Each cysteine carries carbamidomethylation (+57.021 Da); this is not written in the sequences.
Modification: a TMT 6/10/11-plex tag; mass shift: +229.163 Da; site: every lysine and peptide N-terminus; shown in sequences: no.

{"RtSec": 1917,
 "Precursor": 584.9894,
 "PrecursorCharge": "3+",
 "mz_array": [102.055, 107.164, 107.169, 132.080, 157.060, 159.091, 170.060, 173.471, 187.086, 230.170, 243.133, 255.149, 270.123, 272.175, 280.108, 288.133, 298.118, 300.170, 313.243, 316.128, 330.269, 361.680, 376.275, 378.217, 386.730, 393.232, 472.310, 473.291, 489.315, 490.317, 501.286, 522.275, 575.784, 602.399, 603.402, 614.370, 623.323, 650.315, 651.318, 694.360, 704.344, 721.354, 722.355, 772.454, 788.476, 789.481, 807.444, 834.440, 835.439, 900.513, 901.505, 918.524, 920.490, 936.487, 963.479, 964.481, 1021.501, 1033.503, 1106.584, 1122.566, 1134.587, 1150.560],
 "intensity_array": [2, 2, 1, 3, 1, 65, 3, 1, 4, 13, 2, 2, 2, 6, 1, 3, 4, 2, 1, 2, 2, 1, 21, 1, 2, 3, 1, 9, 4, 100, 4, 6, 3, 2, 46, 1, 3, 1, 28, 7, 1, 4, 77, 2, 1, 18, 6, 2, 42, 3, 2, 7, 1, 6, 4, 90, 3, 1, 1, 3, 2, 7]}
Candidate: YEEAIEWLNK (confident)
Modified residues: only the fixed ones | Molecular formula: C76[13C]8H127N15[15N]2O23 | Calculated monoisotopic mass: 1751.9500 Da | Mass error: -2.1 ppm | Matched intensity: 90% | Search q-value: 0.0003 | From protein: asparagine--tRNA ligase (CTHT_0069950, G0SHG6) | Protein's organism: Chaetomium thermophilum | Neutral mass: 1751.946 Da
Identified fragments: 102.055 imm E; 159.091 imm W; 230.170 cleaved tag; 243.133 internal-IE; 272.175 internal-WL-CO; 288.133 internal-EW-CO; 298.118 internal-EW-H2O; 300.170 internal-WL; 316.128 internal-EW; 376.275 y1; 386.730 y4-NH3²⁺; 393.232 b1; 472.310 y2-H2O; 473.291 y2-NH3; 490.317 y2; 522.275 b2; 603.402 y3; 623.323 a3; 651.318 b3; 694.360 a4; 704.344 b4-H2O; 722.355 b4; 772.454 y4-NH3; 789.481 y4; 807.444 a5; 835.439 b5; 900.513 y5-H2O; 918.524 y5; 936.487 a6; 964.481 b6; 1122.566 a7; 1150.560 b7

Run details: This sample is of Thermochaetoides thermophila origin. Sample details: strain: CGMCC 3.17990; material: mycelium; medium: CCM medium; time: 3 days growth; temperature: 30, 50 and 55 °C mixed in one TMT set; fraction: 1. Cleaved with trypsin. Fragmentation was carried out by HCD, with Q Exactive Plus as the instrument.